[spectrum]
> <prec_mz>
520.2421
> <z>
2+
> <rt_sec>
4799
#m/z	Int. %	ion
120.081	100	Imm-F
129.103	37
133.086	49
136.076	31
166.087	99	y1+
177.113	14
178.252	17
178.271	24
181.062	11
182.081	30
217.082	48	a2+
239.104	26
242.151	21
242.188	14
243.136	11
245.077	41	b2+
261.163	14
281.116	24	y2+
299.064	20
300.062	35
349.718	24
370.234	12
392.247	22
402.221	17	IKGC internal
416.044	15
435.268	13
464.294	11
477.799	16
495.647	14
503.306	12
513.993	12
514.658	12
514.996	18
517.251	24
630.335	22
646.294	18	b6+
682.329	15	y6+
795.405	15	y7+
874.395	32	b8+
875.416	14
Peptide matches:
  DEIKGCLDF: firm
Modified residues: none; Intensity explained: 41%; Backbone bonds with an ion: 5 of 8; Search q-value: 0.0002; From protein: Threonine--tRNA ligase 1, cytoplasmic (TARS1, P26639); Protein's organism: Homo sapiens; Observed mass: 1038.470 Da; Stretches of unproven order: D1-E2, K4-C6

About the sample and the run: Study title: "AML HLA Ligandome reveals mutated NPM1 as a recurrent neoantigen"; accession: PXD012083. The sample was taken from Homo sapiens. The sample: clinical group: acute myeloid leukemia; extract: HLA-bound peptides (immunoprecipitation). No digest: the peptides were measured without adding a protease. Fragmented by HCD.